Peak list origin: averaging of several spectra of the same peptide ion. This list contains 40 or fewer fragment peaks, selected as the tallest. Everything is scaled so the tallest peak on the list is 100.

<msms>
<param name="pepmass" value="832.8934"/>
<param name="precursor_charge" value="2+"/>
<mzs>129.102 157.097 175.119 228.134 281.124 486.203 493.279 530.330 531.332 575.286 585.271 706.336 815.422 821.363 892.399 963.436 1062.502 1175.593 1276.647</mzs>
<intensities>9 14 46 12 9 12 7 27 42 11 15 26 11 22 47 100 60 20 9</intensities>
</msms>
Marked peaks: 175.119 y1 +R, 706.336 y6, 821.363 y7 +D, 892.399 y8 +A, 963.436 y9 +A, 1062.502 y10 +V, 1175.593 y11 +L, 1276.647 y12 +T, 157.097 b2 +VG, 228.134 b3 +A, 585.271 b6-H2O, 129.102 a2
Putative peptide: VGAC[+58.0055]TLVAADSETVDR
Estimated confidence: 0.99
PTMs: carboxymethylation on C4; Chemical formula: C67H113N19O28S; Calculated monoisotopic mass: 1663.7723 Da; Bonds covered: 10 of 15; Organism: Escherichia coli

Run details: Sample species: Escherichia coli. Precursors were fragmented using HCD.